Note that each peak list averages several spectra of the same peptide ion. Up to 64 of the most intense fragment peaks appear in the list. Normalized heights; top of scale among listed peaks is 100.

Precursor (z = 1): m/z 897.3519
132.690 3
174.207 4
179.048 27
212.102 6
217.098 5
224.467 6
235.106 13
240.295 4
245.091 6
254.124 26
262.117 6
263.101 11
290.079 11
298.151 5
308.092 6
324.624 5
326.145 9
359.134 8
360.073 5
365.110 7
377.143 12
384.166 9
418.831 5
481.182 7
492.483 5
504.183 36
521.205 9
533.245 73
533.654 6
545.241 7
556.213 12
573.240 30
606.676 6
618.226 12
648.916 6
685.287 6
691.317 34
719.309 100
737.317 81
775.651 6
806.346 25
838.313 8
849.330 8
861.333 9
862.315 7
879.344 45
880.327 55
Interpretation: S(+27.99)FNRGEC(+57.02), probability 85% or (+27.99)-SFNRGEC(+57.02), probability 15%
Formula: C35H52N12O14S; Theoretical neutral mass: 896.3447 Da; Share of listed intensity explained: 62%; Backbone bonds with an ion: 5 of 6; Stretches of unproven order: S1-F2
Assigned peaks, assuming the first:
132.690 3 ?
174.207 4 ?
179.048 27 y1
212.102 6 ?
217.098 5 ?
224.467 6 ?
235.106 13 a2
240.295 4 ?
245.091 6 ?
254.124 26 ?
262.117 6 internal-FN
263.101 11 b2
290.079 11 y2-H2O
298.151 5 ?
308.092 6 y2
324.624 5 ?
326.145 9 ?
359.134 8 ?
360.073 5 ?
365.110 7 y3
377.143 12 b3
384.166 9 ?
418.831 5 ?
481.182 7 ?
492.483 5 ?
504.183 36 y4-NH3
521.205 9 y4
533.245 73 b4
533.654 6 ?
545.241 7 ?
556.213 12 ?
573.240 30 b5-NH3
606.676 6 ?
618.226 12 y5-NH3
648.916 6 ?
685.287 6 ?
691.317 34 a6
719.309 100 b6
737.317 81 ?
775.651 6 ?
806.346 25 ?
838.313 8 ?
849.330 8 ?
861.333 9 ?
862.315 7 ?
879.344 45 precursor-H2O
880.327 55 precursor-NH3

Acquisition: Tandem mass spectra were obtained by HCD.